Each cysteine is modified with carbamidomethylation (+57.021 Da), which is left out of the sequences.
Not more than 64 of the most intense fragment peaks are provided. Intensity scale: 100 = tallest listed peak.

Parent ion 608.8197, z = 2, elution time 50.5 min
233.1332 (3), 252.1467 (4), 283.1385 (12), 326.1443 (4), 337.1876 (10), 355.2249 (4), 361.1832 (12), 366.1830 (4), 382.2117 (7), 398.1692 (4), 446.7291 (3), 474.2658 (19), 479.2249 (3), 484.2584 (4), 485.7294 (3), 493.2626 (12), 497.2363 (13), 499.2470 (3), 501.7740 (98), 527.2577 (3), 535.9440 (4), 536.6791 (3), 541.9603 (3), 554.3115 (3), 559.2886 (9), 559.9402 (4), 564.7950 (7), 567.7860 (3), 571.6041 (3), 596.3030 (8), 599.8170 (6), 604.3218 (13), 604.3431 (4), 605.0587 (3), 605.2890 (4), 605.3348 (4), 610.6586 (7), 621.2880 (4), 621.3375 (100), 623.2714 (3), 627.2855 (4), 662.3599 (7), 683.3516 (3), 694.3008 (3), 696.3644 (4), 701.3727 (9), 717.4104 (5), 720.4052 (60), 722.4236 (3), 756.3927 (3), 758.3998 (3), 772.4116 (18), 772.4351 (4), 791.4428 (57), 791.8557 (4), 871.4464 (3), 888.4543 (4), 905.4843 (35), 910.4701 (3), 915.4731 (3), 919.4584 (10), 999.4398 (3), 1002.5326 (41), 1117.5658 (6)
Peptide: VDPNAVFLGER [0.99]
Modified residues: none | Theoretical neutral mass: 1215.6248 Da | Precursor error: +0.0 ppm | Measured neutral mass: 1215.625 Da
Ion assignments:
233.1332 3 n/a
252.1467 4 n/a
283.1385 12 internal PNA
326.1443 4 n/a
337.1876 10 n/a
355.2249 4 n/a
361.1832 12 y3
366.1830 4 n/a
382.2117 7 internal PNAV
398.1692 4 internal DPNA
446.7291 3 n/a
474.2658 19 y4
479.2249 3 b5-H2O
484.2584 4 n/a
485.7294 3 n/a
493.2626 12 y9-NH3^2
497.2363 13 b5
499.2470 3 n/a
501.7740 98 y9^2
527.2577 3 n/a
535.9440 4 n/a
536.6791 3 n/a
541.9603 3 n/a
554.3115 3 n/a
559.2886 9 y10^2
559.9402 4 n/a
564.7950 7 n/a
567.7860 3 n/a
571.6041 3 n/a
596.3030 8 b6
599.8170 6 precursor-H2O^2
604.3218 13 n/a
604.3431 4 n/a
605.0587 3 n/a
605.2890 4 n/a
605.3348 4 n/a
610.6586 7 n/a
621.2880 4 n/a
621.3375 100 y5
623.2714 3 n/a
627.2855 4 n/a
662.3599 7 n/a
683.3516 3 n/a
694.3008 3 n/a
696.3644 4 n/a
701.3727 9 n/a
717.4104 5 n/a
720.4052 60 y6
722.4236 3 n/a
756.3927 3 n/a
758.3998 3 n/a
772.4116 18 n/a
772.4351 4 n/a
791.4428 57 y7
791.8557 4 n/a
871.4464 3 n/a
888.4543 4 y8-NH3
905.4843 35 y8
910.4701 3 n/a
915.4731 3 n/a
919.4584 10 n/a
999.4398 3 n/a
1002.5326 41 y9
1117.5658 6 y10

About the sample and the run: The sample analysed here came from Adineta vaga. Experimental condition: material: whole animal soluble protein extract. The sample was digested using trypsin. MS used: timsTOF Pro.